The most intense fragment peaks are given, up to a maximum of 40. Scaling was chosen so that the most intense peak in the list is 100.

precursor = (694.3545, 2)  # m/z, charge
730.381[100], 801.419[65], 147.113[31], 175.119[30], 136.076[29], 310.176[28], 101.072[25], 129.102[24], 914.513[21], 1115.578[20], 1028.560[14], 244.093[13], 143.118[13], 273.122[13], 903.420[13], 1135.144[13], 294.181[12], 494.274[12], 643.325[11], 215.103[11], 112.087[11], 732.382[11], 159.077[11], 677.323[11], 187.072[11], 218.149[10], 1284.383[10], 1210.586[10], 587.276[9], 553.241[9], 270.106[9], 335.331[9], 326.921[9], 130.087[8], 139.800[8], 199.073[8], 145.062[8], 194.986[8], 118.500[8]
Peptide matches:
- SGQSNLAPSNGSLR, 99%
Modifications: none; Formula: C55H94N20O22; Precursor error: +6.7 ppm; Share of listed intensity explained: 47%; Bonds covered: 7 of 13; Observed mass: 1386.694 Da
Fragment ions: 730.381 is y7, 801.419 is y8, 175.119 is y1, 101.072 is immonium Q, 914.513 is y9, 1115.578 is y11, 1028.560 is y10, 273.122 is b3, 112.087 is immonium R-NH3, 587.276 is b6, 145.062 is b2

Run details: Protease: trypsin. The peptide ions were fragmented by HCD.